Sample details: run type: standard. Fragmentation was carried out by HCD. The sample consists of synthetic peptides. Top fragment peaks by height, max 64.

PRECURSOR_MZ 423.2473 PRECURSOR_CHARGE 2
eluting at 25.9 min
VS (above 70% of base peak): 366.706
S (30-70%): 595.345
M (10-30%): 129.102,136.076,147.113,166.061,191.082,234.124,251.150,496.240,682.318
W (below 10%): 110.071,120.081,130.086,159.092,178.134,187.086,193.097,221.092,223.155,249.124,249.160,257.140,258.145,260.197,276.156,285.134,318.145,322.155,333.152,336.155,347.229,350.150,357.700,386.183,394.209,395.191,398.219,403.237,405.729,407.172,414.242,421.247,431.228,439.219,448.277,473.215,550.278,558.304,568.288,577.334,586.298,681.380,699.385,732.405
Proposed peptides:
1. IHFTSLK (99%)
Modified residues: none
Monoisotopic mass: 844.4807 Da
Error: -0.8 ppm
Cleavages seen: 6 of 6
Precursor neutral mass: 844.480 Da
Assigned peaks:
imm H	110.071
imm F	120.081
y1-H2O	129.102
y1-NH3	130.086
y1	147.113
a2	223.155
internal-FT	249.124
b2	251.150
internal-HF-CO	257.140
y2	260.197
internal-HF	285.134
internal-FTS-H2O	318.145
internal-FTS	336.155
y3	347.229
y6-H2O^2	357.700
y6^2	366.706
internal-HFT	386.183
b3	398.219
prec-H2O^2	414.242
y4	448.277
internal-HFTS	473.215
a5	558.304
b5-H2O	568.288
y5-H2O	577.334
b5	586.298
y5	595.345
b6	699.385
y6	732.405